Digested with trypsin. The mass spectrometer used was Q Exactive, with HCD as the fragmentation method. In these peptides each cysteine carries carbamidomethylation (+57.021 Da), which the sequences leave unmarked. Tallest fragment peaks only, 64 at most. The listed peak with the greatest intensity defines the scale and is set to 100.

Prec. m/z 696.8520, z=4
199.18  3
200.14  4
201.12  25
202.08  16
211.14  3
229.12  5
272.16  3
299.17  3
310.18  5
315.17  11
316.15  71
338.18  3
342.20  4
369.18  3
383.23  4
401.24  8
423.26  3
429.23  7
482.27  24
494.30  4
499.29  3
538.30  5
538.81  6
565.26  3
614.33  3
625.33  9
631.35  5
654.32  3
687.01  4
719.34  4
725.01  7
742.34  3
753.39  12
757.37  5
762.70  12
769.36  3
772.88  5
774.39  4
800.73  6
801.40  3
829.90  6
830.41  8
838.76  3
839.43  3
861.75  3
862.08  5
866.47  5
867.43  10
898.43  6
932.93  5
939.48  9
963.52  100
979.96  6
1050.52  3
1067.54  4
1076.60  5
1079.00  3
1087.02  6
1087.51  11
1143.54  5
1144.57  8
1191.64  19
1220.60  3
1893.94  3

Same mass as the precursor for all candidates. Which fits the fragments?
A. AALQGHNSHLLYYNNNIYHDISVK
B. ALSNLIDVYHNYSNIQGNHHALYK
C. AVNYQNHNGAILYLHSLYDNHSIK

Option: B; peptide: ALSNLIDVYHNYSNIQGNHHALYK.

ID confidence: high
Ion assignments:
  482.27 b_5-NH3+
  762.70 y_19+++
  1087.51 y_18++ iso1
  315.17 int. LSN
  867.43 y_22+++
  939.48 y_8+
  725.01 y_18+++
  898.43 y_15++
  1087.02 y_18++
  979.96 y_16++
  829.90 y_14++
  310.18 y_2+
  1143.54 y_19++
  631.35 y_5+
  772.88 y_13++
  1067.54 y_9+
  494.30 y_4+
  342.20 int. LID
  299.17 int. IQG
  423.26 y_3+
  1050.52 y_9-NH3+
  272.16 b_3+
  369.18 b_4-NH3+
  614.33 y_5-NH3+
  499.29 b_5+